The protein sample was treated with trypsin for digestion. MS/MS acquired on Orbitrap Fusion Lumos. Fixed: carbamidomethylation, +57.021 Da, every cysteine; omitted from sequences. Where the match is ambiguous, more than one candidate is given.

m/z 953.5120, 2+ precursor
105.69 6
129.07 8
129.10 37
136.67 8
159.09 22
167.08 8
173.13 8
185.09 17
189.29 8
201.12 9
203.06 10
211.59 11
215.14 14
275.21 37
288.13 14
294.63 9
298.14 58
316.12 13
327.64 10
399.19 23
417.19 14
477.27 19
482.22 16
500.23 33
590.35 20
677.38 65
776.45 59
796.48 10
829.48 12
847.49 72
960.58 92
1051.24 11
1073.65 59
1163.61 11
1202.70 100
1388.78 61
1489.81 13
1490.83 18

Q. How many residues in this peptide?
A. It has 17 residues.

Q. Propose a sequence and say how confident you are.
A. DSITTWEILAVSLSDKK (confidence 0.99)

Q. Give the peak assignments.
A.
y1-H2O: 129.10
Imm-W: 159.09
internal SI-CO: 173.13
internal SI: 201.12
b2: 203.06
internal IT: 215.14
y2: 275.21
b3-H2O: 298.14
b4-H2O: 399.19
b4: 417.19
y4: 477.27
b5-H2O: 500.23
y5: 590.35
y6: 677.38
y7: 776.45
y8-H2O: 829.48
y8: 847.49
y9: 960.58
y10: 1073.65
y11: 1202.70
y12: 1388.78
y13: 1489.81

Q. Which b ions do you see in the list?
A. b2 and b4.